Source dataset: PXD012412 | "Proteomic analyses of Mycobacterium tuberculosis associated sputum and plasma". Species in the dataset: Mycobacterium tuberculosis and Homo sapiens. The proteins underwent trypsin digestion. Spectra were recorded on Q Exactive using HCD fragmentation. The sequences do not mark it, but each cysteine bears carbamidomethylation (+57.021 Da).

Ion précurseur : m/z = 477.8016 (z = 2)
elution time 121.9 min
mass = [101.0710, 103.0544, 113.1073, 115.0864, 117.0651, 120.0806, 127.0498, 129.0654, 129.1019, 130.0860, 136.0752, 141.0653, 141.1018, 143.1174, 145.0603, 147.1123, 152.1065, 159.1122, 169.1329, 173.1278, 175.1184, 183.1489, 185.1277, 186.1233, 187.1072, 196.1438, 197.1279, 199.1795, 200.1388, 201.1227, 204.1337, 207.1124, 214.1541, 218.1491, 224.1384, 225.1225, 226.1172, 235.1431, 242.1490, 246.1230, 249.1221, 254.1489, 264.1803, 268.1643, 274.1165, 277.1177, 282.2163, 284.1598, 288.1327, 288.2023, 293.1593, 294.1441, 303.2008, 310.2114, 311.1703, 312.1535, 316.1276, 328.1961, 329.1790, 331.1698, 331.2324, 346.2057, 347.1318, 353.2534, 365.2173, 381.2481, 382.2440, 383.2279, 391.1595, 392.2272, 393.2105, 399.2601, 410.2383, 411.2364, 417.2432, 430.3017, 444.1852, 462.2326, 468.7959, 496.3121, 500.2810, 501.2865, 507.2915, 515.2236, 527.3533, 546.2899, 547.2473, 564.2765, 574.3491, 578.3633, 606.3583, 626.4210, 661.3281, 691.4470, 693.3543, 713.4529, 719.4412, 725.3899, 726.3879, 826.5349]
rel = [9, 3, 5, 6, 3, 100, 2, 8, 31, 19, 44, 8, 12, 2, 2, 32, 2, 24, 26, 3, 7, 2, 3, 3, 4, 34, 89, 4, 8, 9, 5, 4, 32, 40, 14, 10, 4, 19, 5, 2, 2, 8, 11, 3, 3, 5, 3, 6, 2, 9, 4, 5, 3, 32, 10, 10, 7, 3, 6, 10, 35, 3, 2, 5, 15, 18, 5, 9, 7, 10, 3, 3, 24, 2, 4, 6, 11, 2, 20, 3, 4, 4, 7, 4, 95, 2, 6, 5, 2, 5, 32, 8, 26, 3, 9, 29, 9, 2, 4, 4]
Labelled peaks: y1 at 147.1123; y2 at 218.1491; y3 at 331.2324; y4 at 430.3017; y5 at 527.3533; y5(2+) at 264.1803; y6 at 626.4210; y7 at 713.4529; y8 at 826.5349; b2 at 242.1490; b3 at 329.1790; y1-H2O at 129.1019; y1-NH3 at 130.0860; y2-H2O at 200.1388; y2-NH3 at 201.1227; b2-H2O at 224.1384; b2-NH3 at 225.1225; b3-H2O at 311.1703; b3-NH3 at 312.1535; b4-H2O at 410.2383; b5-H2O at 507.2915; b6-H2O at 606.3583; b7-H2O at 719.4412; a1 at 101.0710; a2 at 214.1541; precursor-H2O(2+) at 468.7959; int. SVP at 284.1598; int. PVI at 310.2114; int. PVIA at 381.2481; int. SVPV at 383.2279
Rank 1: QLSVPVIAK
Estimated confidence: very high
Modified residues: none; Calculated mass: 953.5910 Da; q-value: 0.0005; Protein: Titin (TTN, Q8WZ42); Protein positions: 23061-23069; Residues the ladder does not order: none